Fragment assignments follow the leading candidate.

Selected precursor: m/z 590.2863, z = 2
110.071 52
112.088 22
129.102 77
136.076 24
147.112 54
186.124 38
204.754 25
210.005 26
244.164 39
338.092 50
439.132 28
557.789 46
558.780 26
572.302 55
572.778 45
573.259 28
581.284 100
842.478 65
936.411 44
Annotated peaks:
147.112	y_1 +K
244.164	y_2 +P
842.478	y_7
338.092	b_3 +C[+39.9949]GH
439.132	b_4 +T
936.411	b_8
129.102	y_1-H2O
581.284	parent-H2O^2
110.071	immonium H
112.088	immonium R-NH3
Sequence: C[+39.9949]GHTNNLRPK - about even, 40% or something else - about even, 60%
Precursor neutral mass: 1178.558 Da

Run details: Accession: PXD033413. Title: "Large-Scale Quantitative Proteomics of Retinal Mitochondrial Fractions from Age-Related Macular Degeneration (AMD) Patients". Source organism: Homo sapiens. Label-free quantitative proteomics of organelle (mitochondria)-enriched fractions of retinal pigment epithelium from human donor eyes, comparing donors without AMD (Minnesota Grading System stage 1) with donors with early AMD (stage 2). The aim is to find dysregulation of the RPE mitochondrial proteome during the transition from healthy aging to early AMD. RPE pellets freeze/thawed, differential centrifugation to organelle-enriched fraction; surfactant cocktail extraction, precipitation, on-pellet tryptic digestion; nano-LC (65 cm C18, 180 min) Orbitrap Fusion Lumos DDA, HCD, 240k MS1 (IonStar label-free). The sample: material: retinal pigment epithelium, organelle-enriched fraction; clinical group: early AMD (Minnesota Grading System stage 2). Peptides were produced with trypsin as the protease. Analysis was carried out on Orbitrap Fusion Lumos.